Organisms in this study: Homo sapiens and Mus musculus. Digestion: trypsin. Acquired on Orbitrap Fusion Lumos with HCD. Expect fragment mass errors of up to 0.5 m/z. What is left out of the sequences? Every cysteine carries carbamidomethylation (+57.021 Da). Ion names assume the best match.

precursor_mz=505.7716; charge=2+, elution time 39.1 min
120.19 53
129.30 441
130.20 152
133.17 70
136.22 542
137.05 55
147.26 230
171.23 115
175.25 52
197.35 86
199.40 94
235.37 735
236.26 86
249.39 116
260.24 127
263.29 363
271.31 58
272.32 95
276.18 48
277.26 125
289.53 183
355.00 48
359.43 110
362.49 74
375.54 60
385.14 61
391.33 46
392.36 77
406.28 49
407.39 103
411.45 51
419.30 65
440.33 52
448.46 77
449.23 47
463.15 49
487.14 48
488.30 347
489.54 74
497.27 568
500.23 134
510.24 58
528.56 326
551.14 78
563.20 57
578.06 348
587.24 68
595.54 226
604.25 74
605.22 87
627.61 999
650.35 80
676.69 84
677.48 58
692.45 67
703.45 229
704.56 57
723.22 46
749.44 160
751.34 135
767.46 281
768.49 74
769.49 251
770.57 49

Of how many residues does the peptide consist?
A total of 8 residues.

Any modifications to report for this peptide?
Nope.

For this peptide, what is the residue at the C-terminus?
Lysine, written K.

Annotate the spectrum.
mz,ion
120.19,Imm-F
129.30,y1-H2O
147.26,y1
260.24,y2
407.39,y3
769.49,y6
770.57,y6 13C

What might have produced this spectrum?
KLCSDFLK - 0.95

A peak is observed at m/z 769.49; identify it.
The ion y6 accounts for m/z 769.49: the last 6 residues (CSDFLK), charge 1+.